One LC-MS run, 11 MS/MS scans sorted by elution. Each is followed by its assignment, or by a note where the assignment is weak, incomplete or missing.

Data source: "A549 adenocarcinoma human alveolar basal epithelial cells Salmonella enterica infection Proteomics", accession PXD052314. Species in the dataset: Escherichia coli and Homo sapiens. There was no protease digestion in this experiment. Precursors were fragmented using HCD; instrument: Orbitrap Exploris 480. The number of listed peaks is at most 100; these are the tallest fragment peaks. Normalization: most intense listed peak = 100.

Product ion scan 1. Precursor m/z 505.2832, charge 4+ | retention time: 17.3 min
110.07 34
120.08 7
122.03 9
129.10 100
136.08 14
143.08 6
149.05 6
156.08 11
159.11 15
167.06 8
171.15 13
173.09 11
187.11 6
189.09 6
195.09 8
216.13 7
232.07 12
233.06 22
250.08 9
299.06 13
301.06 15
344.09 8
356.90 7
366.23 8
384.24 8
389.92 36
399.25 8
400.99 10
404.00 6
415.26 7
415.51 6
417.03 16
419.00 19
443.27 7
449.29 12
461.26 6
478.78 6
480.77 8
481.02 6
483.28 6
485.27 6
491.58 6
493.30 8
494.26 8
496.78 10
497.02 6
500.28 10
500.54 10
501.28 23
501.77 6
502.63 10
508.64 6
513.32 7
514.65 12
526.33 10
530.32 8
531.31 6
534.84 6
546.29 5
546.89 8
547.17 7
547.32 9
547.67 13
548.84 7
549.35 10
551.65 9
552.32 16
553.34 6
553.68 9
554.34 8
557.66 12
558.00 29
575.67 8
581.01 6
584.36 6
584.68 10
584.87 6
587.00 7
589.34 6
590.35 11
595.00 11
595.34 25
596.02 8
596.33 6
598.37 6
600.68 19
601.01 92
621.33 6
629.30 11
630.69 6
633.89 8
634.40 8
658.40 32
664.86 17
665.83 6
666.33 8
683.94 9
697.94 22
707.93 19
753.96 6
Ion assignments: [(122.03, "y1"), (232.07, "y2-H2O"), (233.06, "y2-NH3"), (250.08, "y2"), (366.23, "b9^3"), (399.25, "b10^3"), (449.29, "b7^2"), (513.32, "b8^2"), (514.65, "b13^3"), (547.67, "b14^3"), (548.84, "b9^2"), (590.35, "b15^3"), (598.37, "b10^2"), (630.69, "y16^3"), (633.89, "b11^2"), (634.40, "b11^2 iso1"), (697.94, "b12^2")]
Candidate sequences: {"KRRSQLKQAVAKM(+15.99)VQQC": 0.90}

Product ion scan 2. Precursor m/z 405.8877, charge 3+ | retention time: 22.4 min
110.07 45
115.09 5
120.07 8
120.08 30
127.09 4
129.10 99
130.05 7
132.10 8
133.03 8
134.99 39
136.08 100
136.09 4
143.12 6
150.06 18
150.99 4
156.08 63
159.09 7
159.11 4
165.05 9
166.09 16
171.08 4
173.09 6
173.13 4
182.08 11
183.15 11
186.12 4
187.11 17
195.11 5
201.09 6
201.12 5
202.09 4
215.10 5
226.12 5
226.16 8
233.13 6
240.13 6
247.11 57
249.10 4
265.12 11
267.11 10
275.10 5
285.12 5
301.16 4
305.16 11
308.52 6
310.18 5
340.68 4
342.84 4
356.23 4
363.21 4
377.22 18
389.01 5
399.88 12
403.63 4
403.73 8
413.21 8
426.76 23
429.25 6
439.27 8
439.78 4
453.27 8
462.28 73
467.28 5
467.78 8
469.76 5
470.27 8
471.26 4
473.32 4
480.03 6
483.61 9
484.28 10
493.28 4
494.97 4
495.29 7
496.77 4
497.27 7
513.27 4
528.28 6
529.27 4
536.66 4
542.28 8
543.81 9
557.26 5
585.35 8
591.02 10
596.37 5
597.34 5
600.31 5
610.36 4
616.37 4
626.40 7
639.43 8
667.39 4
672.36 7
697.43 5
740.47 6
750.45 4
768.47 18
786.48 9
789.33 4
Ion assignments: [(110.07, "immonium H"), (136.08, "immonium Y"), (156.08, "y1"), (265.12, "a2"), (267.11, "y2-H2O"), (275.10, "b2-H2O"), (285.12, "y2"), (301.16, "b5-H2O^2"), (308.52, "y8^3"), (377.22, "y6^2"), (399.88, "p-H2O^3"), (413.21, "y3"), (426.76, "y7^2"), (453.27, "y8-H2O^2"), (462.28, "y8^2"), (543.81, "y9^2"), (597.34, "y5")]
Candidate sequences: {"EYAVRAIKEH": 0.99}

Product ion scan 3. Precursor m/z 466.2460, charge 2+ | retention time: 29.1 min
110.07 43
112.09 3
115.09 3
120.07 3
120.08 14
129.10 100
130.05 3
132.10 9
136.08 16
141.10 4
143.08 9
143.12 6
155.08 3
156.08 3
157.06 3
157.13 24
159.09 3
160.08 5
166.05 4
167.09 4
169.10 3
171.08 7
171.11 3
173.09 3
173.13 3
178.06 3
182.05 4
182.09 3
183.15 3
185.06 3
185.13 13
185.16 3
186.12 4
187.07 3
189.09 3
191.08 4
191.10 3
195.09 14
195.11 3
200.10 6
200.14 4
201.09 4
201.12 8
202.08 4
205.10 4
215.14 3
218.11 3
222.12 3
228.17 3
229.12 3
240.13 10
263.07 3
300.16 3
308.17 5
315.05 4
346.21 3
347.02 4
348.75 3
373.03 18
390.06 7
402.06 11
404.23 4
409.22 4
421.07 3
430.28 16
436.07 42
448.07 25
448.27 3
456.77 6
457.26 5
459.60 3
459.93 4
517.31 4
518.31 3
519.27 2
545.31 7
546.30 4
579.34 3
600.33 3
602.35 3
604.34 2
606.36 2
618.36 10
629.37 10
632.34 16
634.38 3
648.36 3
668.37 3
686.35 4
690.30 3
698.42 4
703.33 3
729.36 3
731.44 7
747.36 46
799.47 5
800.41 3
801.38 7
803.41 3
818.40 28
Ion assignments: [(112.09, "immonium R-NH3"), (132.10, "y1"), (157.13, "a2"), (185.13, "b2"), (300.16, "b3"), (430.28, "y4"), (545.31, "y5"), (632.34, "y6"), (747.36, "y7"), (801.38, "y8-NH3"), (818.40, "y8")]
Candidate sequences: {"LADSDARAL": 0.99}

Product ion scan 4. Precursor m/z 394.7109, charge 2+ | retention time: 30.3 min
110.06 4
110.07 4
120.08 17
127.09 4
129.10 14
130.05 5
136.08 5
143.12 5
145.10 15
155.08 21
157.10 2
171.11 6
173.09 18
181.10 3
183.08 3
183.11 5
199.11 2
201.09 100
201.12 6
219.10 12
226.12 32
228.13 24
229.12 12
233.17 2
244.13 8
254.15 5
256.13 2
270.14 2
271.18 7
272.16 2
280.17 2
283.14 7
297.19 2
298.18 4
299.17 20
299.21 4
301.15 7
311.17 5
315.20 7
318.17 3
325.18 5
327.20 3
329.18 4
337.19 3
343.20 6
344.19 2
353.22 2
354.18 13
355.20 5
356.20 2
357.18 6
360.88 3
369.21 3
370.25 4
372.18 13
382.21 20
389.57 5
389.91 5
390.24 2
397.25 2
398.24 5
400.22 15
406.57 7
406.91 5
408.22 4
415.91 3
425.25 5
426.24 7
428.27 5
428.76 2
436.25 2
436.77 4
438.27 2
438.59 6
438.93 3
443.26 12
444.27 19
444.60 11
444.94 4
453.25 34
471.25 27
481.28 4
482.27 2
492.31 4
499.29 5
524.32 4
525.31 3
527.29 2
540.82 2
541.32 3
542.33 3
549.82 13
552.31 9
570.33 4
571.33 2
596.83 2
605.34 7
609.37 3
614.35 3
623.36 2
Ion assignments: [(129.10, "int. VG-CO"), (143.12, "int. AV-CO"), (145.10, "a2"), (155.08, "b2-H2O"), (157.10, "int. VG"), (171.11, "int. AV"), (173.09, "b2"), (201.09, "y2-H2O"), (219.10, "y2"), (226.12, "b3-H2O"), (228.13, "int. AVG"), (229.12, "int. VE"), (244.13, "b3"), (254.15, "int. TAV-H2O"), (272.16, "int. TAV"), (299.17, "int. AVGA"), (315.20, "a4"), (318.17, "y3"), (325.18, "b4-H2O"), (327.20, "int. VGAV"), (329.18, "int. TAVG"), (343.20, "b4"), (357.18, "int. GAVE"), (382.21, "b5-H2O"), (400.22, "b5"), (443.26, "a6"), (453.25, "b6-H2O"), (471.25, "b6"), (527.29, "y6-H2O"), (542.33, "a7"), (552.31, "b7-H2O"), (570.33, "b7")]
Candidate sequences: {"ATAVGAVEA": 0.90}

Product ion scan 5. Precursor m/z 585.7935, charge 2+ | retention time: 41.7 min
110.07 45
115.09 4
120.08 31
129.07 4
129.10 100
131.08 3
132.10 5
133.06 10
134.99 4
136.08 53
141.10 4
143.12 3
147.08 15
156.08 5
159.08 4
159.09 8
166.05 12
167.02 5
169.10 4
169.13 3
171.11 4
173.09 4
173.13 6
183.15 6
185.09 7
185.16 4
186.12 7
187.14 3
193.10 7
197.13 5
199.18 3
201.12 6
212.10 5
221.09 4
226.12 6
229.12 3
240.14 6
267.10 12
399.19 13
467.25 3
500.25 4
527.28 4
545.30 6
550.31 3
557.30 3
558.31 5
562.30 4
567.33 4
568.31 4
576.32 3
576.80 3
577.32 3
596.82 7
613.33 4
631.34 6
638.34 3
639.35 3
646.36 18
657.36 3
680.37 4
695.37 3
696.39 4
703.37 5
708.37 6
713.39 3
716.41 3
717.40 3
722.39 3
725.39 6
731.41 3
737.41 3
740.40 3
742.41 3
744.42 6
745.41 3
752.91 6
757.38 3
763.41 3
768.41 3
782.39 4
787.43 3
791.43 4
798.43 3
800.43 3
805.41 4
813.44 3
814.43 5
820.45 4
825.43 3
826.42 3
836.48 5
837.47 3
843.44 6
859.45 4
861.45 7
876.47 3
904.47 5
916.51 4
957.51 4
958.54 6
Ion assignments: -
Candidate sequences: unknown

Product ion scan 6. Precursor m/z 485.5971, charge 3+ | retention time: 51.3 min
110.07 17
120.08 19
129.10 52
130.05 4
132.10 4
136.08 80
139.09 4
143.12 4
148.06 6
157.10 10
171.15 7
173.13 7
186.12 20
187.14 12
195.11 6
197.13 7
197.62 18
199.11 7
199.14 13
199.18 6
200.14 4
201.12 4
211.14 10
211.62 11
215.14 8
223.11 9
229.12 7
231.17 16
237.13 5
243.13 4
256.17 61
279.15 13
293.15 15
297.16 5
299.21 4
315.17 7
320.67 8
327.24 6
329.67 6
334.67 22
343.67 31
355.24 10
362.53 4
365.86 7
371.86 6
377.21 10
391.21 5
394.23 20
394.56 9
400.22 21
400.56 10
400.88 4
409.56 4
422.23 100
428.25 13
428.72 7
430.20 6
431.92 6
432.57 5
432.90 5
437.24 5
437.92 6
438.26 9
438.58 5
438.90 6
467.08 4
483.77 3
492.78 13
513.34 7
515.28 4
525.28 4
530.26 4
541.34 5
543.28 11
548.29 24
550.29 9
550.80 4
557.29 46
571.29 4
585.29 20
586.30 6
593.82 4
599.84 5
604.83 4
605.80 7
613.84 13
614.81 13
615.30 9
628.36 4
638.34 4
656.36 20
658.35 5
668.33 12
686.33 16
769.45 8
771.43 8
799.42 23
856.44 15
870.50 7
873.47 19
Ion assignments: [(110.07, "immonium H"), (132.10, "y1"), (136.08, "immonium Y"), (186.12, "b2"), (215.14, "y2-H2O"), (293.15, "y5^2"), (334.67, "y6-H2O^2"), (343.67, "y6^2"), (391.21, "y7-H2O^2"), (400.22, "y7^2"), (525.28, "y9^2"), (543.28, "b5"), (585.29, "y5"), (638.34, "b6-H2O"), (656.36, "b6"), (668.33, "y6-H2O"), (686.33, "y6"), (769.45, "b7"), (799.42, "y7")]
Candidate sequences: {"GKGYHILTSHQTL": 0.40}

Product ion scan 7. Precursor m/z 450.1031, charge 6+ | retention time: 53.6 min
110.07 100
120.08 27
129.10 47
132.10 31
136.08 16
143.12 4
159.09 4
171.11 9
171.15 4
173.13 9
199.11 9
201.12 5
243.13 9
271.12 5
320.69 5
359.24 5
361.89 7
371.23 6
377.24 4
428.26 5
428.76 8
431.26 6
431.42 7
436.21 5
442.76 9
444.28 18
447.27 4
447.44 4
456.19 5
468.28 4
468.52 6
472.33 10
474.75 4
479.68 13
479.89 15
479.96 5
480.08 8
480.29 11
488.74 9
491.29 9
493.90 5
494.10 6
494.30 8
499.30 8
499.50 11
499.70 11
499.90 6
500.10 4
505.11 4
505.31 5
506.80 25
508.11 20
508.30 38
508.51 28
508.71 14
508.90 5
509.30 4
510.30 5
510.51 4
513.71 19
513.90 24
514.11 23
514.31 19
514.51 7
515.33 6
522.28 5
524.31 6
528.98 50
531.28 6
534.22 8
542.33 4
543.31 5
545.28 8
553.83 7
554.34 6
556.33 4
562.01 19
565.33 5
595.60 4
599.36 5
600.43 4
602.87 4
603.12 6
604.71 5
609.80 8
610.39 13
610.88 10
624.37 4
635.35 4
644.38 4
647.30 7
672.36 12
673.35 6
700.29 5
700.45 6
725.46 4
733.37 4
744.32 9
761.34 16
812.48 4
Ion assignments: [(120.08, "immonium F"), (132.10, "y1"), (271.12, "b2-NH3"), (320.69, "b5^2"), (371.23, "b9^3"), (377.24, "b6^2"), (428.26, "y22^6"), (442.76, "b7^2"), (447.27, "p-NH3^6"), (447.44, "p-NH3^6 iso1"), (479.96, "y13^3"), (506.80, "b8^2"), (515.33, "y5"), (528.98, "y14^3"), (556.33, "b9^2"), (562.01, "y15^3"), (604.71, "y16^3"), (644.38, "y6"), (725.46, "int. PVRLMK"), (812.48, "y8")]
Candidate sequences: {"MRPVRLMKVFVTRRIPAEGRVAL": 0.90}

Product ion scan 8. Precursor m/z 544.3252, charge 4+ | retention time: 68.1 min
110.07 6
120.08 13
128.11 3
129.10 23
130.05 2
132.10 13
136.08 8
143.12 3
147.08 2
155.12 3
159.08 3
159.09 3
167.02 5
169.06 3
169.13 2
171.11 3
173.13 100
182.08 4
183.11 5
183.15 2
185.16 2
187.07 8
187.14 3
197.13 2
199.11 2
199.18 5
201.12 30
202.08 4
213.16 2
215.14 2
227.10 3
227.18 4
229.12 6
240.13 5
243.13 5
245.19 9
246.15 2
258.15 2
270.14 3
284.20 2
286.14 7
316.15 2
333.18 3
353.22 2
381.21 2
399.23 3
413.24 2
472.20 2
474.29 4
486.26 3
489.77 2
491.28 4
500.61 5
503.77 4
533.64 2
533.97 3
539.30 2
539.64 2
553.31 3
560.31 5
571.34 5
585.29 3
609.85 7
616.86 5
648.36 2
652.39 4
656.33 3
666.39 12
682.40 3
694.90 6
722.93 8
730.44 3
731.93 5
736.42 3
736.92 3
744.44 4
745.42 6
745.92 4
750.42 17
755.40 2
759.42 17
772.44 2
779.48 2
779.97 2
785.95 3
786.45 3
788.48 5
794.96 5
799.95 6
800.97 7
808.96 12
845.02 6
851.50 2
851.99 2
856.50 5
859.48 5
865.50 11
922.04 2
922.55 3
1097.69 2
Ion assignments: [(110.07, "immonium H"), (132.10, "y1"), (173.13, "a2"), (183.11, "b2-H2O"), (201.12, "b2"), (227.18, "y2-H2O"), (245.19, "y2"), (286.14, "int. VEG"), (399.23, "int. EGVL"), (486.26, "b5"), (539.30, "b10^2"), (682.40, "y11^2"), (722.93, "y12-H2O^2"), (731.93, "y12^2"), (779.97, "y13-NH3^2"), (788.48, "y13^2"), (845.02, "y14^2"), (859.48, "b15^2"), (1097.69, "y9")]
Candidate sequences: {"TVEGVLIVHEHRLPHVLLL": 0.98}

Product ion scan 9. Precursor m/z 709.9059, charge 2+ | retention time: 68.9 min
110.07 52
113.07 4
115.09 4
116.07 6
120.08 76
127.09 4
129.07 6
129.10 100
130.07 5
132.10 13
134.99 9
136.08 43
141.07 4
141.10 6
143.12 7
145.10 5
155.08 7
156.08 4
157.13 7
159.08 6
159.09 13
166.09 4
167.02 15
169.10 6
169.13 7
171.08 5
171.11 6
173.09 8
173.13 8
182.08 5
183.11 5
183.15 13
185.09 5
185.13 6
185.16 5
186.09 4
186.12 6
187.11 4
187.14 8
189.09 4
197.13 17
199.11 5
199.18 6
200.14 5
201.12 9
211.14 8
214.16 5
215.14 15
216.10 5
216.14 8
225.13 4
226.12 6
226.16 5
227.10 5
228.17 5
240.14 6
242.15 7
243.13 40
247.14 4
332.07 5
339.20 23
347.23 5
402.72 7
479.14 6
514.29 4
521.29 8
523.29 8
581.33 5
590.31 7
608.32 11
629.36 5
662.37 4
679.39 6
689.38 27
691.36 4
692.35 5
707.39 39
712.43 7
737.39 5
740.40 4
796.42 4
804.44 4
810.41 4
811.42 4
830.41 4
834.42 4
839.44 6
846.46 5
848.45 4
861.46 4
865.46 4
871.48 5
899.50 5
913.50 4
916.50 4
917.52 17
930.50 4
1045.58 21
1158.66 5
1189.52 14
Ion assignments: [(110.07, "immonium H"), (132.10, "y1"), (157.13, "a2"), (185.13, "b2"), (228.17, "a3"), (243.13, "y2-H2O"), (339.20, "int. PLQ"), (402.72, "b8^2"), (514.29, "b10-H2O^2"), (521.29, "b5"), (523.29, "b10^2"), (581.33, "int. PLQLE"), (590.31, "b6-H2O"), (608.32, "b6"), (679.39, "a7"), (689.38, "b7-H2O"), (707.39, "b7"), (712.43, "y6"), (804.44, "b8"), (917.52, "b9"), (1045.58, "b10"), (1158.66, "b11")]
Candidate sequences: {"ALAQHSVPLQLEL": 0.98}

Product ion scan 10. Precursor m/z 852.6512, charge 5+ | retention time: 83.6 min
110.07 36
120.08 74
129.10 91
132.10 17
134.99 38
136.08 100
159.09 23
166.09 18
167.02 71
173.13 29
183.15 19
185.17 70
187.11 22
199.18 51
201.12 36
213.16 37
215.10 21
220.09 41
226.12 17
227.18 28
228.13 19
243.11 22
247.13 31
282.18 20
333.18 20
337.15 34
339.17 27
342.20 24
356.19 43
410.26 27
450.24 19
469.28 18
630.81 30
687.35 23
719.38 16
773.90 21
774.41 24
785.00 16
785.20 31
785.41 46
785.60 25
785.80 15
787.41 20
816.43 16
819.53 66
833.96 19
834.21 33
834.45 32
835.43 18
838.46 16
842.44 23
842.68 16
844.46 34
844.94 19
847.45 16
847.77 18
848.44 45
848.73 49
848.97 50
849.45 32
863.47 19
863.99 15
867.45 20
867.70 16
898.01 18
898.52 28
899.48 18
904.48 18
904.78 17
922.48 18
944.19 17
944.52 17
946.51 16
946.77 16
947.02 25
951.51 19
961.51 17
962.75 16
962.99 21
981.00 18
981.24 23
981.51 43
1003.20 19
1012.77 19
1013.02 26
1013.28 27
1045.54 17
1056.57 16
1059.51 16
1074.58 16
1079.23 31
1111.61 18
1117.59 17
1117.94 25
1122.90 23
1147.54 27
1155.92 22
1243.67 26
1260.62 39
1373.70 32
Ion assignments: -
Candidate sequences: no confident match

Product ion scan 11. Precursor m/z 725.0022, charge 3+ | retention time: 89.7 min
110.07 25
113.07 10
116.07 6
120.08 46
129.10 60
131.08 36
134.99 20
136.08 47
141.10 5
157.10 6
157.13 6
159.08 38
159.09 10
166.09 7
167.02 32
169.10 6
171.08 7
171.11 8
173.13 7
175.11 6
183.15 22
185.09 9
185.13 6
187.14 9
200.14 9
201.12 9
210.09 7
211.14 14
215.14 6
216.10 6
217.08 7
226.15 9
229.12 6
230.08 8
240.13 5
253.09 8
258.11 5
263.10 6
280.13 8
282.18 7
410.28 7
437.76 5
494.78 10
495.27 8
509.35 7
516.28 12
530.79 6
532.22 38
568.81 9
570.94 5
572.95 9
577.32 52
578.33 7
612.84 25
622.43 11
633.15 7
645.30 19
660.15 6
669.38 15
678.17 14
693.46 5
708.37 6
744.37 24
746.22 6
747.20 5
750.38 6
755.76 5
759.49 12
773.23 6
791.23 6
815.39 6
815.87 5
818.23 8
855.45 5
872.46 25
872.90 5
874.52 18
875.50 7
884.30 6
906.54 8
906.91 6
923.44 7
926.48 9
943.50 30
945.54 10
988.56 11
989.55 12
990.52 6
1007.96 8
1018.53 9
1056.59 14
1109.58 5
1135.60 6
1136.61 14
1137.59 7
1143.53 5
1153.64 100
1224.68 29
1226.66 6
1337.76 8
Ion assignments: -
Candidate sequences: no peptide assigned